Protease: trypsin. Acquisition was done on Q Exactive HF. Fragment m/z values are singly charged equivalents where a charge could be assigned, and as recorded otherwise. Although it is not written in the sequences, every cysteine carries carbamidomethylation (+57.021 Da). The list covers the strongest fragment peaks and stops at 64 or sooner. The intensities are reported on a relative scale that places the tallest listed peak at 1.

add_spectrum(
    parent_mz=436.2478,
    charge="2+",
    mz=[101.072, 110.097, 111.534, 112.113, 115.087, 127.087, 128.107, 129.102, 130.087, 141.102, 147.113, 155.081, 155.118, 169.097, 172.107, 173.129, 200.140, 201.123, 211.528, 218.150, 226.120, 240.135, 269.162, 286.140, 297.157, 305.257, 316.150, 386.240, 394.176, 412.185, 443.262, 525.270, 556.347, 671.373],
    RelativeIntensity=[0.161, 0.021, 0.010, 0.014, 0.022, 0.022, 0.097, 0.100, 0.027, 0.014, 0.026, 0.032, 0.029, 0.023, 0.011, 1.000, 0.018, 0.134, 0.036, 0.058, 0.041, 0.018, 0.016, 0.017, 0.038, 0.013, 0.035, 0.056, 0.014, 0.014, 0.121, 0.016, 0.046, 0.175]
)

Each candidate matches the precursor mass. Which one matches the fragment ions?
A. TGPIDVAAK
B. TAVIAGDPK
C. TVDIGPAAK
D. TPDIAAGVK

C fits best. Matched b and y ions stand at 2 for A, 1 for B, 8 for C and 1 for D.

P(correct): 99%
What each peak is: 127.087 [int GP-CO], 129.102 [y1-H2O], 130.087 [y1-NH3], 141.102 [int PA-CO], 147.113 [y1], 155.081 [int GP], 169.097 [int PA], 173.129 [a2], 200.140 [y2-H2O], 201.123 [b2], 218.150 [y2], 226.120 [int GPA], 240.135 [int PAA], 286.140 [int DIG], 297.157 [int GPAA], 316.150 [b3], 386.240 [y4], 443.262 [y5], 556.347 [y6], 671.373 [y7]